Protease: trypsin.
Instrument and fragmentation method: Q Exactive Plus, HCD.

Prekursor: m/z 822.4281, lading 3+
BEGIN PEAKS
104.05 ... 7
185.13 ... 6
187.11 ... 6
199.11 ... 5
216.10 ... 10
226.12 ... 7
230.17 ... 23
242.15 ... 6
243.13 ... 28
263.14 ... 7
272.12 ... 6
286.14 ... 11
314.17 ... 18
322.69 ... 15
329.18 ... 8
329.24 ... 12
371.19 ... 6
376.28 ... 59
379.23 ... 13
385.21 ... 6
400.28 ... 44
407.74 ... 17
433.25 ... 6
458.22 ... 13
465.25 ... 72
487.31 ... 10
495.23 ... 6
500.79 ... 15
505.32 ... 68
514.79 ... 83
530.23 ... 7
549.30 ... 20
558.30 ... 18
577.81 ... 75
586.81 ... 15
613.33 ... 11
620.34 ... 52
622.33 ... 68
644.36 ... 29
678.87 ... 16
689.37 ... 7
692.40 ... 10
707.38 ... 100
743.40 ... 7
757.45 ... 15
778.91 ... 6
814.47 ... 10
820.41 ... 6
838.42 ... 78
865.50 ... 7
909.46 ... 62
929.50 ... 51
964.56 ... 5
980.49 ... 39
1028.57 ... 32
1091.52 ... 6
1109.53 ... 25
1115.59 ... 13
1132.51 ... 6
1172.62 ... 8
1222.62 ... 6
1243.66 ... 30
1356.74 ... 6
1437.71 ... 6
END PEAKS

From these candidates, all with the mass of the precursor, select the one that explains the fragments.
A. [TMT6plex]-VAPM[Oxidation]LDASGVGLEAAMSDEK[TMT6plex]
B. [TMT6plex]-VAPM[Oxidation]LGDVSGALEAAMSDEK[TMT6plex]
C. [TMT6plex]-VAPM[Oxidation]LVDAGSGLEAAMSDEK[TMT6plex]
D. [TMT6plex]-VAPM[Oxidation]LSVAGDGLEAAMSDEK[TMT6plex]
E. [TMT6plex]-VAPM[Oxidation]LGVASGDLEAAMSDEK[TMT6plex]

B

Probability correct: 99%
Annotated peaks: 104.05: immonium M | 185.13: internal-AL | 187.11: internal-VS | 216.10: internal-SGA | 230.17: intact tag | 242.15: internal-GAL | 243.13: internal-LE | 272.12: internal-GDV | 286.14: internal-LGD | 314.17: internal-ALE | 329.18: internal-SGAL | 329.24: b1 | 371.19: internal-GALE | 376.28: y1 | 385.21: internal-LGDV | 400.28: b2 | 487.31: y2-H2O | 505.32: y2 | 530.23: internal-PM[Oxidation]LGD | 620.34: y3 | 644.36: b4 | 689.37: y4-H2O | 707.38: y4 | 757.45: b5 | 814.47: b6 | 820.41: y5-H2O | 838.42: y5 | 865.50: b7-CH4SO | 909.46: y6 | 929.50: b7 | 964.56: b8-CH4SO | 980.49: y7 | 1028.57: b8 | 1091.52: y8-H2O | 1109.53: y8 | 1115.59: b9 | 1172.62: b10 | 1222.62: y9 | 1243.66: b11 | 1356.74: b12 | 1437.71: y12